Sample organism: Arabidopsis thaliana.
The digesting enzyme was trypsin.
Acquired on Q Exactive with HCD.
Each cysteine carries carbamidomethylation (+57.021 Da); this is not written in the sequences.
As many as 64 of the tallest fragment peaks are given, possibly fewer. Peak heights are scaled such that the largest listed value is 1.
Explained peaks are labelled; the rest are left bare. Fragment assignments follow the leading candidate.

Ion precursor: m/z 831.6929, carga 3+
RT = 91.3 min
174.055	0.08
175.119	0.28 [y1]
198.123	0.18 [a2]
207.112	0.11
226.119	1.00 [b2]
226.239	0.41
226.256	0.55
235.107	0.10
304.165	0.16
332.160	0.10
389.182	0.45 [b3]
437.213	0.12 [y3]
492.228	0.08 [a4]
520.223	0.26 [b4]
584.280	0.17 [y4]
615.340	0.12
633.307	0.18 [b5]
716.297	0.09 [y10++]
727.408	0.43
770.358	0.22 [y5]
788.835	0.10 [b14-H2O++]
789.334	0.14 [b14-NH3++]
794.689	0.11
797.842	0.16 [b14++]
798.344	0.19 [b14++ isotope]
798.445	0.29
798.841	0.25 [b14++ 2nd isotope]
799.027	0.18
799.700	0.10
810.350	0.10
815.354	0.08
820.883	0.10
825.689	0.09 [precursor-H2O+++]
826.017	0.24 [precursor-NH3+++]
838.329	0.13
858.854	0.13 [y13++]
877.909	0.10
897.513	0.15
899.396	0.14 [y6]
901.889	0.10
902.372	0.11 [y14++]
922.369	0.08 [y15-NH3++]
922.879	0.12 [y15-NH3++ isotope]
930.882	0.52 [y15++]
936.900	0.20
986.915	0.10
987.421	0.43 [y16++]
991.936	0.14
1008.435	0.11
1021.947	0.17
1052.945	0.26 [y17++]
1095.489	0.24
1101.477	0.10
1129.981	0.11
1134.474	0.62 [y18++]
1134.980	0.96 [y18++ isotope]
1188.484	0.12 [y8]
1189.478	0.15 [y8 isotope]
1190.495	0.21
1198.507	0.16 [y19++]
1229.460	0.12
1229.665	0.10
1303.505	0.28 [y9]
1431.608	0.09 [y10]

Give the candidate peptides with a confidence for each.
PQYMIGSGNNKDCEEWFFDR [confident, 99%]